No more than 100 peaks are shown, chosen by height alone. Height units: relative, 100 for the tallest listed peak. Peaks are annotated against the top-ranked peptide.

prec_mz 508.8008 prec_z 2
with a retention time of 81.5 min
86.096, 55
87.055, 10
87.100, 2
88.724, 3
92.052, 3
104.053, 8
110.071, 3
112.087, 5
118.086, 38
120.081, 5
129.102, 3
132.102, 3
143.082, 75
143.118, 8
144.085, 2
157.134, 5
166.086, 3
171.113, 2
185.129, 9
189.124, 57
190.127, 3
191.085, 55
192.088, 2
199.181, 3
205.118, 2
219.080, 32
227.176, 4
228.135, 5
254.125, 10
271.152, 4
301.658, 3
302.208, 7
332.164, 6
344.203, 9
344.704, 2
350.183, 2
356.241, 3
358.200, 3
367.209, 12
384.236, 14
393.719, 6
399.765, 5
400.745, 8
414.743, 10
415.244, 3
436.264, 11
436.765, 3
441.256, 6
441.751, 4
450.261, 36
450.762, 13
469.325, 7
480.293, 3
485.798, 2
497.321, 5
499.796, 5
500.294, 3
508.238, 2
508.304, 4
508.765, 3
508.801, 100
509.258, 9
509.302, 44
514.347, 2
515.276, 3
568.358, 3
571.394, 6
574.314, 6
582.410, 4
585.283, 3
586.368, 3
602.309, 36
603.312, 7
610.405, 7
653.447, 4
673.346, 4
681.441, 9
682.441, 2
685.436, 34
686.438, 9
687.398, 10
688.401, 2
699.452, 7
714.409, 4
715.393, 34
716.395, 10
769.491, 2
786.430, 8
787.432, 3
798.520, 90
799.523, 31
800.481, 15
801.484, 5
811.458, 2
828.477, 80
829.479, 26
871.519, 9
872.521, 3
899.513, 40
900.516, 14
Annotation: 118.086 y(1)+, 189.124 y(2)+, 302.208 y(3)+, 571.394 y(5)+, 685.436 y(6)+, 798.520 y(7)+, 399.765 y(7)++, 219.080 b(2)+, 332.164 b(3)+, 602.309 b(5)+, 301.658 b(5)++, 715.393 b(6)+, 358.200 b(6)++, 828.477 b(7)+, 414.743 b(7)++, 899.513 b(8)+, 450.261 b(8)++, 171.113 y(2)-H2O+, 585.283 b(5)-NH3+, 811.458 b(7)-NH3+, 441.256 b(8)-H2O++, 441.751 b(8)-NH3++, 191.085 a(2)+, 574.314 a(5)+, 687.398 a(6)+, 800.481 a(7)+, 871.519 a(8)+, 499.796 p-H2O++, 508.801 p++, 157.134 internal LA-CO, 185.129 internal LA, 199.181 internal IL-CO, 227.176 internal IL, 228.135 internal LN, 271.152 internal NR, 384.236 internal LNR, 497.321 internal LNRI, 515.276 internal MLNR, 86.096 imm. L/I, 87.055 imm. N, 104.053 imm. M, 112.087 imm. R-NH3, 87.100 imm. L/I iso1, 190.127 y(2)+ iso1, 192.088 a(2)+ iso1, 415.244 b(7)++ iso1, 450.762 b(8)++ iso1, 500.294 p-H2O++ iso1, 509.302 p++ iso1, 603.312 b(5)+ iso1, 686.438 y(6)+ iso1, 688.401 a(6)+ iso1, 716.395 b(6)+ iso1, 799.523 y(7)+ iso1, 801.484 a(7)+ iso1, 829.479 b(7)+ iso1, 872.521 a(8)+ iso1, 900.516 b(8)+ iso1
Likeliest peptide: SMLNRILAV
Posterior probability: 99%
Theoretical neutral mass: 1015.5848 Da
Error: +2.2 ppm
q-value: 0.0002
Species: Homo sapiens
Observed mass: 1015.587 Da

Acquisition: Species sampled: Homo sapiens. Experimental condition: run type: fraction series; strain: SK-N-MC expressing HLA-A*02:01; material: cells; health: Ewing sarcoma; treatment: interferon gamma; dose: 100 IU/mL; time: 24 h; extract: HLA class I peptides (bb7.2 immunoprecipitation); fraction: 2. Prep note: protease digestion skipped. Fragmentation was carried out by HCD, with Orbitrap Fusion as the instrument.